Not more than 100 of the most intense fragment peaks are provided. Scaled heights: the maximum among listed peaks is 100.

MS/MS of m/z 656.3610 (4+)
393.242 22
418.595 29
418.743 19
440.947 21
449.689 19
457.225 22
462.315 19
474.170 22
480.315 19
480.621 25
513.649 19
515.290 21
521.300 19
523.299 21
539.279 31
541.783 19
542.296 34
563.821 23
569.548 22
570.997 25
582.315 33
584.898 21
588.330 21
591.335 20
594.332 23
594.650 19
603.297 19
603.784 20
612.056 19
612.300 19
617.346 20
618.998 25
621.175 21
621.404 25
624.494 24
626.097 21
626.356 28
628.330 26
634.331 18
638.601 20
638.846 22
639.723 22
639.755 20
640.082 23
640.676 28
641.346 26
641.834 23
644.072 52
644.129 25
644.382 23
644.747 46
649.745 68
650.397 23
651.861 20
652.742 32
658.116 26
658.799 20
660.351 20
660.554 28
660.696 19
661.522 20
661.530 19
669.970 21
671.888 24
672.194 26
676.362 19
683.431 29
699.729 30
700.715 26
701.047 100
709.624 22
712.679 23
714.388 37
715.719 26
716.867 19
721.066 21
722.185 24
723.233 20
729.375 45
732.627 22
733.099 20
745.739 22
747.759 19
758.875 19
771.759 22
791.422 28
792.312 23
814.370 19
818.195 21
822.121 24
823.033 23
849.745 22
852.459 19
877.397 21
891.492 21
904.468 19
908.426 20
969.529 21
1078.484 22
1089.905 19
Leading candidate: ASVKHPYEVAIKEEAKLFMYLR
Assignment confidence: 90%
Modified residues: none | Theoretical neutral mass: 2621.4040 Da | Precursor error: +4.2 ppm | Share of listed intensity explained: 16% | Bonds covered: 10 of 21 | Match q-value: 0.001 | Species: Mus musculus
Peak identities:
mz,ion
582.315,y4+
729.375,y5+
521.300,y8++
714.388,y11++
570.997,y14+++
700.715,y17+++
822.121,y20+++
638.601,y21++++
523.299,b5+
541.783,b10++
791.422,b14++
594.332,b16+++
641.346,y10-H2O++
641.834,y10-NH3++
651.861,prec-H2O++++

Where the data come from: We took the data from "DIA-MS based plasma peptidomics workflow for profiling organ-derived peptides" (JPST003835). The sample was sourced from Mus musculus. The sample: material: liver; extract: endogenous peptide extract. The analysis was done without digesting the sample with a protease. Instrument = timsTOF HT.